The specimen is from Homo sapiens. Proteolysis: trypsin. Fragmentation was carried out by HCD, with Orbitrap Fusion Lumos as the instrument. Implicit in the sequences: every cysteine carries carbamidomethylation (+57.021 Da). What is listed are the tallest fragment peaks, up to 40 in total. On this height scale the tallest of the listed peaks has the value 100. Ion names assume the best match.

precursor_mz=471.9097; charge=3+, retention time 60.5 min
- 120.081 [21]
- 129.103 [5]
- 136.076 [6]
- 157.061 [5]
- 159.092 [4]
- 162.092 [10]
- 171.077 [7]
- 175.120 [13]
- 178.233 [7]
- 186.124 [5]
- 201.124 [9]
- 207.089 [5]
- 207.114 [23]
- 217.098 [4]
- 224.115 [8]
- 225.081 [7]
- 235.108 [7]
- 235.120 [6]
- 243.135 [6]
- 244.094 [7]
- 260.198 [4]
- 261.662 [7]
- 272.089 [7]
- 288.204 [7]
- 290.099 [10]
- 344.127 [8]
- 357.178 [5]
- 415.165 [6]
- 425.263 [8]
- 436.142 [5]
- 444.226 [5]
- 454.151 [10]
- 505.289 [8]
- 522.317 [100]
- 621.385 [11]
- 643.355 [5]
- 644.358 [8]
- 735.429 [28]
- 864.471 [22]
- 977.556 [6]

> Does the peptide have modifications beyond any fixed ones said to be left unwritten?
The answer is no.

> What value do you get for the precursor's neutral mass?
The value is 1412.707 Da, the product of (m/z − 1.00728) and 3.

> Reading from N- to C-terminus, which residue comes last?
The residue is arginine (R).

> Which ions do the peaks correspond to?
y1 +R: 175.120
y2 +L: 288.204
y3 +H: 425.263
y4 +P: 522.317
y4^2: 261.662
y5 +V: 621.385
y6 +N: 735.429
y7 +E: 864.471
y8 +L: 977.556
b2 +FS: 235.108
y4-NH3: 505.289
b2-H2O: 217.098
a2: 207.114
internal PH: 235.120
internal LE: 243.135
internal EN: 244.094
internal SSD-H2O: 272.089
internal SSD: 290.099
internal LEN: 357.178
imm. F: 120.081

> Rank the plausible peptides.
{"FSSDLENVPHLR": 0.99}

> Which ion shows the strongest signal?
Ion y4 is the peak at m/z 522.317: the last 4 residues (PHLR), charge 1+.

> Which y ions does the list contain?
y1, y2, y3, y4, y5, y6, y7 and y8.